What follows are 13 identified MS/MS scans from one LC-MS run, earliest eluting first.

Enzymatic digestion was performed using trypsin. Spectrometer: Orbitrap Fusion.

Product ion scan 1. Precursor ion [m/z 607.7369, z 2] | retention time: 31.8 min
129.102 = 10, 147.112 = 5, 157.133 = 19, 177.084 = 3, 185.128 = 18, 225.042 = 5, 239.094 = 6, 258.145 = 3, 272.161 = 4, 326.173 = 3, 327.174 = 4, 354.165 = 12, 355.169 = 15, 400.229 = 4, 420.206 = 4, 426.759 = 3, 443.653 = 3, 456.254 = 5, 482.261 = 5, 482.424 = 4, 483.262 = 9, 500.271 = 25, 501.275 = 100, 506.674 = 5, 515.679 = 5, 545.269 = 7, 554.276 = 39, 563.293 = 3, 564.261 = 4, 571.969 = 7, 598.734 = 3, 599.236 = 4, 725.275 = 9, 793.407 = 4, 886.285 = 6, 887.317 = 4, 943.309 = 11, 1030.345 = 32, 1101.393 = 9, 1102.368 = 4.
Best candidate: LASGC[+58.0055]C[+58.0055]GSSGEK
Match probability: 0.90
Neutral mass: 1213.459 Da
What each peak is: 147.112 y1; 420.206 y4; 564.261 y6; 725.275 y7; 886.285 y8; 443.653 y8++; 943.309 y9; 1030.345 y10; 515.679 y10++; 1101.393 y11; 185.128 b2; 272.161 b3; 129.102 y1-H2O; 258.145 y2-H2O; 506.674 y10-H2O++; 157.133 a2; 598.734 precursor-H2O++; 599.236 precursor-H2O++ isotope

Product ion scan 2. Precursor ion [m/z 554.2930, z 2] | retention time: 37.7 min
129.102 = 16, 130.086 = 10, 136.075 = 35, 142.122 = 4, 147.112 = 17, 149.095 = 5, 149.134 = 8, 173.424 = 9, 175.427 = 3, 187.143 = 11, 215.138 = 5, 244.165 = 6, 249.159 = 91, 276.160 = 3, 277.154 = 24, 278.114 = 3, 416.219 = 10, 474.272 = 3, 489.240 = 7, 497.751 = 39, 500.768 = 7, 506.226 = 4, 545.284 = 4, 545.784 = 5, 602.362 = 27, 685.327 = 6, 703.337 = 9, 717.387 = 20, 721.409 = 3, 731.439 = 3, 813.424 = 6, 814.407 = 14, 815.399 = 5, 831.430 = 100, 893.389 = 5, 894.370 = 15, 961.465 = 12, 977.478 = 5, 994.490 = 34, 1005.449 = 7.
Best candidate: IYNDGRIEK
Match probability: 0.99
Precursor error: -0.5 ppm
Protein match: Hydrolyase, tartrate alpha subunit/fumarate domain protein, Fe-S type (CLOSTASPAR_01200, C0CW46)
Neutral mass: 1106.571 Da
What each peak is: 147.112 y1; 602.362 y5; 717.387 y6; 831.430 y7; 416.219 y7++; 994.490 y8; 497.751 y8++; 277.154 b2; 506.226 b4; 961.465 b8; 129.102 y1-H2O; 130.086 y1-NH3; 813.424 y7-H2O; 489.240 y8-NH3++; 815.399 b7-NH3; 249.159 a2; 545.284 precursor-H2O++; 545.784 precursor-NH3++; 278.114 internal-YN; 136.075 immonium Y

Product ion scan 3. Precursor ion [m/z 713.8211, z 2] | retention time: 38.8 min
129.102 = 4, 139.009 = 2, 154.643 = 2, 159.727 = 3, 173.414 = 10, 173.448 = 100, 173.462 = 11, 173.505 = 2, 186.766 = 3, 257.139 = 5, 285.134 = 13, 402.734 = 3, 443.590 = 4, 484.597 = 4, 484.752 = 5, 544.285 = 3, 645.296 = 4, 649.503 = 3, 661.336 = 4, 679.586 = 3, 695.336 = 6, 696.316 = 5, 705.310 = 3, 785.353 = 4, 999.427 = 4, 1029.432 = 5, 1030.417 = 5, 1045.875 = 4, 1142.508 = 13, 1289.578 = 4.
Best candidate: HFLEDEHSGAER
Match probability: 0.90
Precursor error: +0.2 ppm
Protein match: Uroporphyrinogen decarboxylase (ABID13_000135, A0AA41FBU5)
Neutral mass: 1425.628 Da
What each peak is: 785.353 y7; 1029.432 y9; 1142.508 y10; 1289.578 y11; 645.296 y11++; 285.134 b2; 257.139 a2; 705.310 precursor-NH3++

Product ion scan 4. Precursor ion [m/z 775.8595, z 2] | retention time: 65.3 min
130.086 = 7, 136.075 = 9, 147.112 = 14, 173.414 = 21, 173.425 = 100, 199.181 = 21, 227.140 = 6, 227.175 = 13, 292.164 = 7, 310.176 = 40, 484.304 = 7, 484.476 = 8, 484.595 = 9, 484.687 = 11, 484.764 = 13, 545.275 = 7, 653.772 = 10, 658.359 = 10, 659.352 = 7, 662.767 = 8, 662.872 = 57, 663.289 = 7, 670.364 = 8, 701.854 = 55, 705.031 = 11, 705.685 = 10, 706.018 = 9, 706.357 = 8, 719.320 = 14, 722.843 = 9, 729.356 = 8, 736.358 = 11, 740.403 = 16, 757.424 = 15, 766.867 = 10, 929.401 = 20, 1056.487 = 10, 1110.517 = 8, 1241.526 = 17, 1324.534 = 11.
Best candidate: ILEEHNDQFDYK
Match probability: 0.99
Precursor error: -0.3 ppm
Protein match: Asparagine--tRNA ligase (asnS, C0CUR9)
Neutral mass: 1549.704 Da
What each peak is: 147.112 y1; 310.176 y2; 929.401 y7; 1324.534 y10; 662.767 y10++; 719.320 y11++; 227.175 b2; 736.358 b6; 1241.526 b10; 130.086 y1-NH3; 292.164 y2-H2O; 653.772 y10-H2O++; 199.181 a2; 766.867 precursor-H2O++; 136.075 immonium Y

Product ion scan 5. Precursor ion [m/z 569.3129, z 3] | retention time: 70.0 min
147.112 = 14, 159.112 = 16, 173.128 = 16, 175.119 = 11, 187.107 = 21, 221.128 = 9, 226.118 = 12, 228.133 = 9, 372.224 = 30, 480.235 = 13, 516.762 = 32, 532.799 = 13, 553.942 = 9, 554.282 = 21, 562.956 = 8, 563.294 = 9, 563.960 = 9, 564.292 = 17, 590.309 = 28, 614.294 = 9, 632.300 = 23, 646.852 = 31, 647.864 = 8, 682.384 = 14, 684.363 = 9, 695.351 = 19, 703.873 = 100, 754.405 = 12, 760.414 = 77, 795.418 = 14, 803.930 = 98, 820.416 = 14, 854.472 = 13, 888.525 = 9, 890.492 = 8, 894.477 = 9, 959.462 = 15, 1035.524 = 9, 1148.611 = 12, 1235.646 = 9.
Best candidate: VSLNIDRPEPVNPQK
Match probability: 0.99
Precursor error: +0.6 ppm
Protein match: ABC transporter ATP-binding protein (WMQ36_02385, A0ABV1D230)
Neutral mass: 1704.917 Da
What each peak is: 147.112 y1; 372.224 y3; 682.384 y6; 532.799 y9++; 590.309 y10++; 646.852 y11++; 703.873 y12++; 760.414 y13++; 803.930 y14++; 187.107 b2; 795.418 y14-NH3++; 159.112 a2; 226.118 internal-PQ; 228.133 internal-LN

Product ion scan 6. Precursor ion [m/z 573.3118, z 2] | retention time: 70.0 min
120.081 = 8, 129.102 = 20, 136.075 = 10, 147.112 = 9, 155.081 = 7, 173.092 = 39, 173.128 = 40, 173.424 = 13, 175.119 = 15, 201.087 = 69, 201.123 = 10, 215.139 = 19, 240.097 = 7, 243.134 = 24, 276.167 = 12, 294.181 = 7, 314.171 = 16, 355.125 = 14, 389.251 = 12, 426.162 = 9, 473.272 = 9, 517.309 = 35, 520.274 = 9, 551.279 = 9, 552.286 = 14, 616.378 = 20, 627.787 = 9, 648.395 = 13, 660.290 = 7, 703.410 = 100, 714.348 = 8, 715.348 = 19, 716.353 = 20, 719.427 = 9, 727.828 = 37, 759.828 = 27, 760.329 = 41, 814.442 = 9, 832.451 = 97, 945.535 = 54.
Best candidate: AEIESVQLTR
Match probability: 0.99
Precursor error: +0.2 ppm
Protein match: Phenylacetate-coenzyme A ligase (ABID13_003272, A0A3E2VBJ9)
Neutral mass: 1144.609 Da
What each peak is: 175.119 y1; 276.167 y2; 389.251 y3; 517.309 y4; 616.378 y5; 703.410 y6; 832.451 y7; 945.535 y8; 473.272 y8++; 201.087 b2; 314.171 b3; 814.442 y7-H2O; 173.092 a2; 215.139 internal-LT; 243.134 internal-EI

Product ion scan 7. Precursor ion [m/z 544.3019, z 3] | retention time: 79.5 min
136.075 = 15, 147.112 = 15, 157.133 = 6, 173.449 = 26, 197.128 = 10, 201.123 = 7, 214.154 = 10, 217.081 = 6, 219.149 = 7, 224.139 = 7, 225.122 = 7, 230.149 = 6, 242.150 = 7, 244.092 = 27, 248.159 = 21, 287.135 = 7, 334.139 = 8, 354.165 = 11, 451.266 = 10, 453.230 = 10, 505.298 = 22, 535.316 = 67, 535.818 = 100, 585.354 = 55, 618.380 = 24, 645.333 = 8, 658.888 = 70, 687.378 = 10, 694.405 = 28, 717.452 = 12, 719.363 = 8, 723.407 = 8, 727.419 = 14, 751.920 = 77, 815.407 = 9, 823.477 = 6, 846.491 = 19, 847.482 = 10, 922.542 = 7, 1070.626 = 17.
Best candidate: GADAFVGVSRPNLVTK
Match probability: 0.90
Precursor error: +0.0 ppm
Protein match: Malic enzyme, NAD binding domain protein (CLOSTASPAR_01203, C0CW49)
Neutral mass: 1629.884 Da
What each peak is: 147.112 y1; 248.159 y2; 1070.626 y10; 535.818 y10++; 585.354 y11++; 658.888 y12++; 694.405 y13++; 751.920 y14++; 244.092 b3; 230.149 y2-H2O; 201.123 internal-VT; 334.139 internal-DAF
Further peaks fit a co-eluting peptide: QLEVIASVTK [z=2] - 242.150 b2; 505.298 y5; 618.380 y6; 717.452 y7; 846.491 y8

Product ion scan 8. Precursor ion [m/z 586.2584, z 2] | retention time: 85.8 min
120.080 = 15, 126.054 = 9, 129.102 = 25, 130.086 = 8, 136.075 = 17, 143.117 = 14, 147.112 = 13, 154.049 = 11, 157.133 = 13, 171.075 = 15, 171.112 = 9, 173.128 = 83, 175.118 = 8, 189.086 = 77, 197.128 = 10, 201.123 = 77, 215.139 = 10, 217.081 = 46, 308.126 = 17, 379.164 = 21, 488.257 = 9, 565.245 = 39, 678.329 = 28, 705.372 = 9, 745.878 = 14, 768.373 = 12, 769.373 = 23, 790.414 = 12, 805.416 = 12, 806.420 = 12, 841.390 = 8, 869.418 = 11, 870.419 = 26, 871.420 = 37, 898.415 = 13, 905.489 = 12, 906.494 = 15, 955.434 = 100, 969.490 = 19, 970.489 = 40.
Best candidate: SEGGYIWAC[+58.0055]K
Match probability: 0.90
Neutral mass: 1170.502 Da
What each peak is: 147.112 y1; 308.126 y2; 379.164 y3; 565.245 y4; 678.329 y5; 841.390 y6; 898.415 y7; 955.434 y8; 217.081 b2; 129.102 y1-H2O; 130.086 y1-NH3; 189.086 a2; 136.075 immonium Y

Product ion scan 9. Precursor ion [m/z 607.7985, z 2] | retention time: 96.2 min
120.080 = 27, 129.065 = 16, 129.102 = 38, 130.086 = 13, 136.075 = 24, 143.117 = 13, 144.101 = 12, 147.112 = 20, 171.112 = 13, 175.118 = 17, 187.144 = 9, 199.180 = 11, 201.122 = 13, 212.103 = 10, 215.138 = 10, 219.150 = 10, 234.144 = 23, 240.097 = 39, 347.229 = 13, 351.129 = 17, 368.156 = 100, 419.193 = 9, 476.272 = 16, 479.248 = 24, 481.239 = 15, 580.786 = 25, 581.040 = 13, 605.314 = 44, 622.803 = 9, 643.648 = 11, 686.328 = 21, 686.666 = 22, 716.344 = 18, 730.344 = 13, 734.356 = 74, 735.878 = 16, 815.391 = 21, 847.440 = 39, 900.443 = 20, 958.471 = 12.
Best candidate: (-17.03)-QQQLEEELSK
Match probability: 0.99
Precursor error: -0.2 ppm
Neutral mass: 1213.582 Da
What each peak is: 147.112 y1; 234.144 y2; 347.229 y3; 476.272 y4; 605.314 y5; 734.356 y6; 847.440 y7; 240.097 b2; 368.156 b3; 481.239 b4; 129.102 y1-H2O; 130.086 y1-NH3; 716.344 y6-H2O; 958.471 y8-NH3; 479.248 y8-H2O++; 351.129 b3-NH3; 212.103 a2; 201.122 internal-LS

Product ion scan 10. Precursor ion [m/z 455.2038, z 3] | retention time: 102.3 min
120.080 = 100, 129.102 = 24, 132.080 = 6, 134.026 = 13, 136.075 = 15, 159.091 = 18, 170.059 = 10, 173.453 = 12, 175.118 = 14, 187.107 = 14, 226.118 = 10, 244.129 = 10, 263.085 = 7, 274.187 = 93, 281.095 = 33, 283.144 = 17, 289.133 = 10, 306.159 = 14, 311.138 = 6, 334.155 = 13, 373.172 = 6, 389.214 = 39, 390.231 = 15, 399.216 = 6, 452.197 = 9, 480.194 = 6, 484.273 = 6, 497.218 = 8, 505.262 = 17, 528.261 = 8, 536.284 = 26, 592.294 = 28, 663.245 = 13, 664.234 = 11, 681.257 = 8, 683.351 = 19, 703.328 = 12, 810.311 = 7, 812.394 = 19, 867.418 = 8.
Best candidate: C[+58.0055]FDKEFFDVR
Match probability: 0.90
Protein match: Glycogen synthase (glgA, A0ABV2FST3)
Neutral mass: 1362.590 Da
What each peak is: 175.118 y1; 274.187 y2; 389.214 y3; 536.284 y4; 683.351 y5; 812.394 y6; 528.261 y8++; 681.257 b5; 663.245 b5-H2O; 664.234 b5-NH3; 810.311 b6-H2O; 134.026 a1; 281.095 a2; 244.129 internal-DK; 373.172 internal-DKE; 120.080 immonium F

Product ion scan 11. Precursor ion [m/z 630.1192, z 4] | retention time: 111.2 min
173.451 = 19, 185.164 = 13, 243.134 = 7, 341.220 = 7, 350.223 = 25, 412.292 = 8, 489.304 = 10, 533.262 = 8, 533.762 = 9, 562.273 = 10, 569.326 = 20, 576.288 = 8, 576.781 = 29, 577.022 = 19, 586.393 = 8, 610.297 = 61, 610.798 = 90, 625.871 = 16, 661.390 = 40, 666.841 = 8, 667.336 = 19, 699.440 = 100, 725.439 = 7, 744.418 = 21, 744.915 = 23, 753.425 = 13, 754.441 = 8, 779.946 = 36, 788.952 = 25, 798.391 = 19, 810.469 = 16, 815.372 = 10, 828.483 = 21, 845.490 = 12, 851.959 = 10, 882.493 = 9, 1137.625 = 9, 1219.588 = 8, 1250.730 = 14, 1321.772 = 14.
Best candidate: VLGGIPHNVHLIAPSAIEPIQTLK
Match probability: 0.90
Precursor error: -0.1 ppm
Protein match: DUF1846 domain-containing protein (WMQ36_18895, A0ABV1D9H9)
Neutral mass: 2516.448 Da
What each peak is: 489.304 y4; 699.440 y6; 350.223 y6++; 828.483 y7; 569.326 b11++; 1250.730 b12; 625.871 b12++; 1321.772 b13; 661.390 b13++; 753.425 b15++; 788.952 b16++; 845.490 b17++; 341.220 y6-H2O++; 810.469 y7-H2O; 744.418 b15-H2O++; 744.915 b15-NH3++; 779.946 b16-H2O++; 185.164 a2; 243.134 internal-IE

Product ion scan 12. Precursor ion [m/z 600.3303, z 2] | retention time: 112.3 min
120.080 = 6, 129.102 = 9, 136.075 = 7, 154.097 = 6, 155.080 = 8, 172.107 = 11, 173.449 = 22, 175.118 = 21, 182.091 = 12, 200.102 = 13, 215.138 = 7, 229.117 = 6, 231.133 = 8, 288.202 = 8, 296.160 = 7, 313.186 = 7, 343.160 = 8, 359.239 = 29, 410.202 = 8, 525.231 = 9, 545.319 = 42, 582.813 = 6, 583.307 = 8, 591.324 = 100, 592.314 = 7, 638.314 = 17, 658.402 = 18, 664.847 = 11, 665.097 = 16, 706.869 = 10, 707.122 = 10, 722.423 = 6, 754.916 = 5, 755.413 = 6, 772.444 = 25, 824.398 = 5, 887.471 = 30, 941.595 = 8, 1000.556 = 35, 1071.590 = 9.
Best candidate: QALDNLWAIR
Match probability: 0.99
Precursor error: +0.2 ppm
Protein match: Branched-chain amino acid ABC transporter, permease protein (CLOSTASPAR_02146, C0CYR9)
Neutral mass: 1198.646 Da
What each peak is: 175.118 y1; 288.202 y2; 359.239 y3; 545.319 y4; 658.402 y5; 772.444 y6; 887.471 y7; 1000.556 y8; 1071.590 y9; 200.102 b2; 313.186 b3; 755.413 y6-NH3; 182.091 b2-H2O; 296.160 b3-NH3; 410.202 b4-H2O; 525.231 b5-NH3; 638.314 b6-NH3; 824.398 b7-NH3; 172.107 a2; 591.324 precursor-H2O++; 229.117 internal-LD; 343.160 internal-LDN

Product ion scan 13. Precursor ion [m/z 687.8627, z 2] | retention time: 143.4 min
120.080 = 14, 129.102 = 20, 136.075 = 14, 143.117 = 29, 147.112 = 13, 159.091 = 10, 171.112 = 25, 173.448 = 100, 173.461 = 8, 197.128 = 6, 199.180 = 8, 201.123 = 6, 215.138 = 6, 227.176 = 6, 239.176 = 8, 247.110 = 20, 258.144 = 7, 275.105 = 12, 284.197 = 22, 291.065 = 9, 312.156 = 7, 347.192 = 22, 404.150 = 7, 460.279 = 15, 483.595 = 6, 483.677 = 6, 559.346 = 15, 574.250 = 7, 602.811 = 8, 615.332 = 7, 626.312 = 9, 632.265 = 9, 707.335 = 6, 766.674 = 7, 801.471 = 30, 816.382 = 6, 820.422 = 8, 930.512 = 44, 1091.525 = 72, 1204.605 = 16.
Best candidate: GLLC[+58.0055]EIEVIAEK
Match probability: 0.90
Neutral mass: 1373.711 Da
What each peak is: 147.112 y1; 347.192 y3; 460.279 y4; 559.346 y5; 801.471 y7; 930.512 y8; 1091.525 y9; 1204.605 y10; 602.811 y10++; 171.112 b2; 284.197 b3; 574.250 b5; 816.382 b7; 129.102 y1-H2O; 258.144 y2-H2O; 143.117 a2; 199.180 internal-LL-CO; 227.176 internal-LL; 247.110 internal-LC[+58.0055]-CO; 275.105 internal-LC[+58.0055]; 291.065 internal-C[+58.0055]E; 404.150 internal-LC[+58.0055]E